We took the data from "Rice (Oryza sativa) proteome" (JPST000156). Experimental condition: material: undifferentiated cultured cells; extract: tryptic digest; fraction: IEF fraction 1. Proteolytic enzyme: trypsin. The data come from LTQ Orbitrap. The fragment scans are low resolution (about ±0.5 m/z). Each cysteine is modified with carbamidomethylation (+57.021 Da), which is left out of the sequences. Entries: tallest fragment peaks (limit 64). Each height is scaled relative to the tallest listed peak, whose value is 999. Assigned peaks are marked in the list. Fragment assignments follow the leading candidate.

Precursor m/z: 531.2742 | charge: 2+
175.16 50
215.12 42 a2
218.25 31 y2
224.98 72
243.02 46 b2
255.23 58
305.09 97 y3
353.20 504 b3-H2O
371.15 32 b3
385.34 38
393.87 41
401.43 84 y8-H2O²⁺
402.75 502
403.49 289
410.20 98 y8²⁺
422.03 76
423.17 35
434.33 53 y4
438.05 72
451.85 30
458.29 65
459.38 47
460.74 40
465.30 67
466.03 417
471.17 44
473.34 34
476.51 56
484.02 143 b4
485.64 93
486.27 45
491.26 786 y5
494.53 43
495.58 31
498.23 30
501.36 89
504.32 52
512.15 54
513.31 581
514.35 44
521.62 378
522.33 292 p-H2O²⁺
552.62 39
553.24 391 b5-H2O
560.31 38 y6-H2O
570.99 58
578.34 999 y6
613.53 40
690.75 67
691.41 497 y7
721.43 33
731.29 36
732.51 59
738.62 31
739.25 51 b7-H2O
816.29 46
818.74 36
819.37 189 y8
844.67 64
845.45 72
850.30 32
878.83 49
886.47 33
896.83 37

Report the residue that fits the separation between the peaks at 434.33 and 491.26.
The match is glycine (G): gap 56.93, residue mass 57.02.

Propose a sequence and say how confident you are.
- ELQLSGESAK [99%]

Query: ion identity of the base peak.
m/z 578.34 = y6; the last 6 residues (SGESAK), charge 1+.

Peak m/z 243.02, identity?
Identity of m/z 243.02: b2 - the first 2 residues (EL), charge 1+.

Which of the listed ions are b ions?
b2, b3 and b4.

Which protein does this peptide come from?
glycine--tRNA ligase (Os08g0538000, A0A0P0XI19), residues 344 to 353.